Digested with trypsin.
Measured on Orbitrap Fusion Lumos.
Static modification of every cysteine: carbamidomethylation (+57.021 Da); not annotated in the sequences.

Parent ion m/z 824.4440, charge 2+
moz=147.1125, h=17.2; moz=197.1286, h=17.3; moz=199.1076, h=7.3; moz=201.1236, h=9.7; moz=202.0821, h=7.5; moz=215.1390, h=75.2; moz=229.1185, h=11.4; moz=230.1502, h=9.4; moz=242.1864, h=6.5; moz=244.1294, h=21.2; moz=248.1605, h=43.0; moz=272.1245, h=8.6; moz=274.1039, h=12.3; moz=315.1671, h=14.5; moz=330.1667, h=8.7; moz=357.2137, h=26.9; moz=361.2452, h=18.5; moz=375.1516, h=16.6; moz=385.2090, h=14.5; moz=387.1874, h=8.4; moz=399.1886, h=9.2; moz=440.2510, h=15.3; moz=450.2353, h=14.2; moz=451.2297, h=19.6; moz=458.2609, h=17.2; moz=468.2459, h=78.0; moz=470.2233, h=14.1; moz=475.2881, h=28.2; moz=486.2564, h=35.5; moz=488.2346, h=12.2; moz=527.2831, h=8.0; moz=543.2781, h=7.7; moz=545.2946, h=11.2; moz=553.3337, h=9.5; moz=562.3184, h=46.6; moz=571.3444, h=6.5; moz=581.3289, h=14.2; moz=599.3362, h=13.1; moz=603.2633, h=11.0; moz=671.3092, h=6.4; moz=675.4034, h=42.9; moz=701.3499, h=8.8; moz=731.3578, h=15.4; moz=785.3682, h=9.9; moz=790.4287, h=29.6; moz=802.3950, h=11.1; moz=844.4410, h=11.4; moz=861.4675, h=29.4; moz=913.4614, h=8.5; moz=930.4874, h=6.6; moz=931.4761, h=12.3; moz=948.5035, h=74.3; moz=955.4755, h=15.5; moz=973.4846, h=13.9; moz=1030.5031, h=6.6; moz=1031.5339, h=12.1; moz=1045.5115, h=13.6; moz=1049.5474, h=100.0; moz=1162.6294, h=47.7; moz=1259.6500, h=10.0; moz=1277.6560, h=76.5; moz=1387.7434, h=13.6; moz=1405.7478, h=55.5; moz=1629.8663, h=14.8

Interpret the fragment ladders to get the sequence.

The uncharged mass of the precursor at m/z 824.4440 (2+) is 1646.873 Da.

y series, C-terminal end first, starting from the mass of water plus a proton (19.018):
y1 147.1125: +128.0947 = K
y2 248.1605: +101.0480 = T
y3 361.2452: +113.0847 = L/I
y4 475.2881: +114.0429 = N
y5 562.3184: +87.0303 = S
y6 675.4034: +113.0850 = L/I
y7 790.4287: +115.0253 = D
y8 861.4675: +71.0388 = A
y9 948.5035: +87.0360 = S
y10 1049.5474: +101.0439 = T
y11 1162.6294: +113.0820 = L/I
y12 1277.6560: +115.0266 = D
y13 1405.7478: +128.0918 = K
Delta (MH+ - last y): 242.13 = a gap (could be E + L/I, or K + N, in either order)

b series, reading in from the N-terminus, initial value a proton (1.007):
b 486.2564: +485.2491 = an unresolved gap
b 599.3362: +113.0798 = L/I
b 973.4846: +374.1484 = an unresolved gap

Partial sequence: {242.13}KDLTSADLSNLTK. Mass does not tell L from I, so L stands for either.

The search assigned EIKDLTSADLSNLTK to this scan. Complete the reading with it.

242.13 Da is EI, whose residues add up to 242.127.
Whole peptide: calculated 1646.873 Da, measured 1646.873.

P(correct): 99%
Fragment matches:
mz,ion
147.11,y1
248.16,y2
361.25,y3
475.29,y4
562.32,y5
675.40,y6
790.43,y7
861.47,y8
948.50,y9
1049.55,y10
1162.63,y11
1277.66,y12
1405.75,y13
486.26,b4
599.34,b5
973.48,b9
230.15,y2-H2O
458.26,y4-NH3
545.29,y5-NH3
844.44,y8-NH3
930.49,y9-H2O
931.48,y9-NH3
1031.53,y10-H2O
1259.65,y12-H2O
1387.74,y13-H2O
468.25,b4-H2O
581.33,b5-H2O
385.21,b7-H2O++
955.48,b9-H2O
215.14,a2
571.34,a5
201.12,int(LS)
202.08,int(SN)
229.12,int(DL)
242.19,int(IK)
244.13,int(KD)
274.10,int(SAD)
315.17,int(LSN)
330.17,int(DLT)
357.21,int(IKD)
375.15,int(TSAD)
387.19,int(SADL)